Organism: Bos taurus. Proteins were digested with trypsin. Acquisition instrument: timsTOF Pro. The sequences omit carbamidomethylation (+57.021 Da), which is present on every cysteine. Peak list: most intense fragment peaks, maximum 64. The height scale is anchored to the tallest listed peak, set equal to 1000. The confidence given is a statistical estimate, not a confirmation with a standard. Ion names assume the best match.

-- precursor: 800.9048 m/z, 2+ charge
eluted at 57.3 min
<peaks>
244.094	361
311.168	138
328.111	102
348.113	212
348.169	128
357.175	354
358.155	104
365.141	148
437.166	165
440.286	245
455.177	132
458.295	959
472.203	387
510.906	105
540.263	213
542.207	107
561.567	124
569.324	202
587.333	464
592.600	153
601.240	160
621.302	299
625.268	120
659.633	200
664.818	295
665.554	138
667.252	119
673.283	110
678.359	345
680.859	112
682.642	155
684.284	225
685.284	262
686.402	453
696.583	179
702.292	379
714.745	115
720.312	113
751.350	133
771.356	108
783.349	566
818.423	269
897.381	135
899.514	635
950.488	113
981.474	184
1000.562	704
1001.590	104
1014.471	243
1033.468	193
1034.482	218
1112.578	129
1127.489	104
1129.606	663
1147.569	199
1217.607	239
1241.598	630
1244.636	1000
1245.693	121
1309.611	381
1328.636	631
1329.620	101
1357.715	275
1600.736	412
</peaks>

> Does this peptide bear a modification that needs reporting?
No, nothing to report.

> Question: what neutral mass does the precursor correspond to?
1599.795 Da = 2 × (m/z − 1.00728).

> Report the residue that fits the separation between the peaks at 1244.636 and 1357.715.
gap=113.079; residue=leucine or isoleucine (L/I); residue mass=113.084

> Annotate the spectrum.
y4 = 458.295; y5 +E = 587.333; y6 +V = 686.402; y8 +VN = 899.514; y9 +T = 1000.562; y10 +E = 1129.606; y11 +D = 1244.636; y12 +L = 1357.715; b2 +DQ = 244.094; b3 +L = 357.175; b4 +D = 472.203; b5 +E = 601.240; b6 +T = 702.292; b9 +VNV = 1014.471; y4-H2O = 440.286; y5-H2O = 569.324; y10-NH3 = 1112.578; b4-NH3 = 455.177; b6-H2O = 684.284; b7-H2O = 783.349; b8-H2O = 897.381

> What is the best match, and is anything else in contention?
DQLDETVNVEPLTK (prob. 99%)

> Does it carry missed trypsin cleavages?
None present.

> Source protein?
Dynactin subunit 1 (DCTN1, A0A3Q1LJA4), residues 747 to 760.